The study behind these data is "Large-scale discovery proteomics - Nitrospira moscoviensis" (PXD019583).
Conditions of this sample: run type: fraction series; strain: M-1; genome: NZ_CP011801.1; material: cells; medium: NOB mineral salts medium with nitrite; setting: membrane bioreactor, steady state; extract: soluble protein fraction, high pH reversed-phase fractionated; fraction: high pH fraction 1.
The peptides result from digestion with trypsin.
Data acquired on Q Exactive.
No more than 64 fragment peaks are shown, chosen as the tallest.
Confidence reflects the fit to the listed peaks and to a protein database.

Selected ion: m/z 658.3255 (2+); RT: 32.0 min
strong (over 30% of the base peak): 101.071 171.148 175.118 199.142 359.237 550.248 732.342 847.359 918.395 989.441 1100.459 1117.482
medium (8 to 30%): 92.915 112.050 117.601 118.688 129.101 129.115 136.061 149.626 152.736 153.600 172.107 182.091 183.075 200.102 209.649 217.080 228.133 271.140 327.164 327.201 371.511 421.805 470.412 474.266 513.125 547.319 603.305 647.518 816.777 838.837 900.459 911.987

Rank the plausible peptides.
VVQAADEEDLAR - 0.99

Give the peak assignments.
y1 175.12
y3 359.24
y4 474.27
y5 603.31
y6 732.34
y7 847.36
y8 918.40
y9 989.44
b2 199.14
b3 327.20
y10-NH3 1100.46
y10-H2O++ 550.25
a2 171.15
QA-CO internal 172.11
QA internal 200.10
VQ internal 228.13
QAA internal 271.14
imm. Q 101.07

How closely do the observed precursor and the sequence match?
From the calculated m/z, 658.3281, an error of -3.9 ppm follows.

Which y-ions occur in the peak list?
y1, y3, y4, y5, y6, y7, y8 and y9.

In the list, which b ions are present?
b2 and b3.

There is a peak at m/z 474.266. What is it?
At m/z 474.266: y4, corresponding to the last 4 residues (DLAR), charge 1+.